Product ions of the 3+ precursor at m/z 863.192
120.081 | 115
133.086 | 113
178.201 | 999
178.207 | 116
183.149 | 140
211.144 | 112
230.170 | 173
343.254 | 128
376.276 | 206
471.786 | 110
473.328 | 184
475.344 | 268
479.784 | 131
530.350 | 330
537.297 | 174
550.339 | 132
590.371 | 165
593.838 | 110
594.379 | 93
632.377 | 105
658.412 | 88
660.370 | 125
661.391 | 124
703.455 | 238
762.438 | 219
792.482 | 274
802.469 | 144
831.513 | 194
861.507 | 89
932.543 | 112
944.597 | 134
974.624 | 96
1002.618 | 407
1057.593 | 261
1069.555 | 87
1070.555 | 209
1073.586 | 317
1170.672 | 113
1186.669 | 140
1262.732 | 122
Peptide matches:
1. (+229.16)-LPPGPTPLPIIGNFLQIDVK(+229.16) (prob. 99%)
Chemical formula: C118[13C]8H205N25[15N]2O30
Monoisotopic mass: 2586.5555 Da
Share of listed intensity explained: 35%
Bond coverage: 11 of 19
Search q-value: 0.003
Source protein: Cytochrome P450 2C29 (Cyp2c29, Q64458)
Species: Mus musculus
Precursor neutral mass: 2586.554 Da
Order not fixed by the main ion series: P2-G4, P5-T6, P7-L8, P9-I11, G12-F14
Identified fragments: y1 = 376.276; y2 = 475.344; y3 = 590.371; y4 = 703.455; y5 = 831.513; y6 = 944.597; y9 = 1262.732; b1 = 343.254; b4 = 594.379; b6 = 792.482; b8 = 1002.618; a8 = 974.624; F immonium = 120.081; cleaved tag = 230.170

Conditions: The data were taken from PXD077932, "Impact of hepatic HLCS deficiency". Material from Mus musculus was analysed. Sample conditions: run type: fraction series; material: liver; genotype: Hlcs floxed; time: 24 h fasted; tmt mix: eGFP-injected control and iCre-injected Hlcs liver knockout; fraction: 24. The digesting enzyme was trypsin. Fragmentation: HCD; instrument: Orbitrap Fusion Lumos.